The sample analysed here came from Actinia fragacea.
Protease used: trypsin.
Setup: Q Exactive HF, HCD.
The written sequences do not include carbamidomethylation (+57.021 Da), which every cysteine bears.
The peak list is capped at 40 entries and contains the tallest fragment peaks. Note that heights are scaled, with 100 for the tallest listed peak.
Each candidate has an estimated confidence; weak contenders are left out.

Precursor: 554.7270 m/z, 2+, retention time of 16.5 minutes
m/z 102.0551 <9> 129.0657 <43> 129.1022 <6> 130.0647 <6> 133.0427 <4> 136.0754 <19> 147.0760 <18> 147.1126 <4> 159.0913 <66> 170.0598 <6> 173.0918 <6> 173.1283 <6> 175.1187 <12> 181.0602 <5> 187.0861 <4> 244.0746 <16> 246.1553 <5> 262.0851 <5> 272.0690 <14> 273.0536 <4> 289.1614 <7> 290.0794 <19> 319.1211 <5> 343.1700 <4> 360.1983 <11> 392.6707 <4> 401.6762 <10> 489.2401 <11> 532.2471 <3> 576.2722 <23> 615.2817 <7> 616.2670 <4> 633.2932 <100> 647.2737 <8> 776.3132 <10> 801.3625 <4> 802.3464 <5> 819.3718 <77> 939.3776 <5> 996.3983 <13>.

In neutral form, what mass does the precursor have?
It comes to 1107.439 Da, via (m/z − 1.00728) × 2.

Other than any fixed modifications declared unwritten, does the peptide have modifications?
Nope.

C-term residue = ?
Arginine [R].

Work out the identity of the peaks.
633.29 y6; 819.37 y7; 159.09 immonium W; 576.27 y5; 290.08 b2; 272.07 b2-H2O; 175.12 y1; 489.24 y4; 360.20 y3; 401.68 y7-NH3++; 102.06 a1; 615.28 y6-H2O; 262.09 a2; 802.35 y7-NH3; 246.16 y2; 133.04 immonium C(cam); 616.27 y6-NH3; 801.36 y7-H2O; 343.17 y3-NH3

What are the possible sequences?
ECWGSENAR
Reliability: 0.99
Not ruled out: -

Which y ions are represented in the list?
y1, y2, y3, y4, y5, y6 and y7.

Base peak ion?
The identity of the m/z 633.2932 peak is y6: the last 6 residues (GSENAR), charge 1+.

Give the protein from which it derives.
Hemicentin-1-like (LOC116297261, A0A6P8I0R0, Actinia tenebrosa), residues 78 to 86.